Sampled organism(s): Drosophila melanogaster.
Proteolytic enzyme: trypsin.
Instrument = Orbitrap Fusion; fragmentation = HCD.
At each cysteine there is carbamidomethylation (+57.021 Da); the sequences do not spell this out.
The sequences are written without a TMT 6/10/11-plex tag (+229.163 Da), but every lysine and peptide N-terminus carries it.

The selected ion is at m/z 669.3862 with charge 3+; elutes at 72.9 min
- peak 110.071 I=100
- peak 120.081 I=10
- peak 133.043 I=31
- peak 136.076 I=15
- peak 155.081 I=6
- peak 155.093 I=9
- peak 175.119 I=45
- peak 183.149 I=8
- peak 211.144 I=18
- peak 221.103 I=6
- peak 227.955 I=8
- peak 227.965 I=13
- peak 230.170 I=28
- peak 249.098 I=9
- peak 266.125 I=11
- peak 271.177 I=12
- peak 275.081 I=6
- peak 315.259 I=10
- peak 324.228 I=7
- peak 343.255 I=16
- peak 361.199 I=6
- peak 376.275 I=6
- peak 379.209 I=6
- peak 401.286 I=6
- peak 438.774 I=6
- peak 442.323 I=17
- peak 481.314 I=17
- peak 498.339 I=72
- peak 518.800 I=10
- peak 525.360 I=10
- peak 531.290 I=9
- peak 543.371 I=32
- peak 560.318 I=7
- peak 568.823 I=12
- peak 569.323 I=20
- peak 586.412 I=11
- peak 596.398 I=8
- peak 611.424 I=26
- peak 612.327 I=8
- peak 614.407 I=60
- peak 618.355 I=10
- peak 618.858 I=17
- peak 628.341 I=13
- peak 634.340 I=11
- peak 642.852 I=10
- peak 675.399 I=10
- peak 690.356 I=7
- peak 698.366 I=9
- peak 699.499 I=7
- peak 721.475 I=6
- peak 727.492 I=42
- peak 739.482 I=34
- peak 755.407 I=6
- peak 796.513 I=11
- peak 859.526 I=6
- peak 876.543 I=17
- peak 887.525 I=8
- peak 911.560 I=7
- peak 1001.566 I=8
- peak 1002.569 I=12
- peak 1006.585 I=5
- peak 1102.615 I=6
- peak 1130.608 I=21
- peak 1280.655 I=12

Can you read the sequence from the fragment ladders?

Precursor m/z 669.3862 at 3+ works out to 2005.137 Da neutral mass.

y ladder, starting at 19.018 for water plus a proton, read from the C-terminus:
y1 175.119: +156.101 = R
y3 401.286: +226.167 = maybe L/I + L/I
y4 498.339: +97.053 = P
y5 611.424: +113.085 = L/I
y6 739.482: +128.058 = Q
y7 876.543: +137.061 = H
MH+ - last y ion: 1129.60 = an unassigned stretch

b series from the N-terminal end, starting value H+ (1.007):
b1 343.255: +342.248 = L/I with the terminal +229.16
b2 442.323: +99.068 = V
b3 543.371: +101.048 = T
b4 614.407: +71.036 = A
b5 727.492: +113.085 = L/I
b6 887.525: +160.033 = C(+57.02)
b7 1001.566: +114.041 = N
b8 1130.608: +129.042 = E

These steps get as far as LVTALCNEHQLP[226.167 Da]R, leaving the gaps open. Any L could be I.

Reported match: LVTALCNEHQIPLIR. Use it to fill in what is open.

The gap of 226.167 is LI, calculated 226.168.
Calculated mass 2005.135 Da; observed 2005.137 Da.

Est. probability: 99%
Peak identities: H immonium = 110.071, C(cam) immonium = 133.043, y1 = 175.119, internal-IP-CO = 183.149, internal-IP = 211.144, intact tag = 230.170, internal-HQ = 266.125, y2-NH3 = 271.177, internal-CN = 275.081, a1 = 315.259, internal-IPL = 324.228, b1 = 343.255, internal-HQI = 379.209, y3 = 401.286, y7^2+ = 438.774, b2 = 442.323, y4-NH3 = 481.314, y4 = 498.339, b3-H2O = 525.360, b3 = 543.371, y9^2+ = 560.318, a4 = 586.412, b4-H2O = 596.398, y5 = 611.424, b4 = 614.407, b9^2+ = 634.340, b10^2+ = 698.366, a5 = 699.499, b5 = 727.492, y6 = 739.482, a6 = 859.526, y7 = 876.543, b6 = 887.525, b7 = 1001.566, a8 = 1102.615, b8 = 1130.608